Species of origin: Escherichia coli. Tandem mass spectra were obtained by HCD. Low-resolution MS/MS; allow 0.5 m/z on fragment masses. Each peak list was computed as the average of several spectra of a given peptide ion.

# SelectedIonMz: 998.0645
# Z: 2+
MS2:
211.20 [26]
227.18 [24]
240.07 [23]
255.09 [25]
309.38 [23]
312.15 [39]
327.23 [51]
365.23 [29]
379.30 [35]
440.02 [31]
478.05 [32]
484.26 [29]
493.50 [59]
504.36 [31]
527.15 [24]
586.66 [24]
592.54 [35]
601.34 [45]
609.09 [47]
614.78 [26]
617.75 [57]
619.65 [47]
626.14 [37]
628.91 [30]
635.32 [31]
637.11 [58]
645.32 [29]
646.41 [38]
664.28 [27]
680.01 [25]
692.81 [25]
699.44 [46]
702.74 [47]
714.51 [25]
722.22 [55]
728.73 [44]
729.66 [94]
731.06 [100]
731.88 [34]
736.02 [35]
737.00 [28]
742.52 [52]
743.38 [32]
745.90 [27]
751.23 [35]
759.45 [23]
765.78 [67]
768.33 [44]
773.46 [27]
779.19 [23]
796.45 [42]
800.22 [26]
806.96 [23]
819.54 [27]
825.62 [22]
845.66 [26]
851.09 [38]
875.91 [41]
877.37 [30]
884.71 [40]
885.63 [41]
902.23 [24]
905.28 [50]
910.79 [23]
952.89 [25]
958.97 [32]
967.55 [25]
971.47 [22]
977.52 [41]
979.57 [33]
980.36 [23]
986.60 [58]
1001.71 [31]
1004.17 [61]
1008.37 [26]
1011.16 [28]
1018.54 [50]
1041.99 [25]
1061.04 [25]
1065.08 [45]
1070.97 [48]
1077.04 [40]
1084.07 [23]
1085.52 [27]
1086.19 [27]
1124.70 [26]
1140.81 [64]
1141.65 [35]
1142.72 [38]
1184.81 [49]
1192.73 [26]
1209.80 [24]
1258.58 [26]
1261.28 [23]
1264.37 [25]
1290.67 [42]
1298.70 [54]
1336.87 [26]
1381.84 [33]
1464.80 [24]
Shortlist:
1. LPTQSSQLYGTNLVNL[+6.0201]LK	probable, 90%
Molecular formula: C83[13C]6H149N23O28
Bonds covered: 12 of 17
Protein match: NAD(P) transhydrogenase subunit alpha (pntA, P07001)
Protein positions: 319-336
Order not shown by the fragments: L1-P2, Q4-S5, G10-T11, L16-K18
Peak identities: 211.20 -> b2; 312.15 -> b3; 379.30 -> y3; 493.50 -> y4; 527.15 -> b5; 592.54 -> y5; 714.51 -> a7; 742.52 -> b7; 743.38 -> b7 isotope; 819.54 -> y7; 977.52 -> y9; 1018.54 -> b9; 1140.81 -> y10; 1141.65 -> y10 isotope; 1290.67 -> b12; 1381.84 -> y12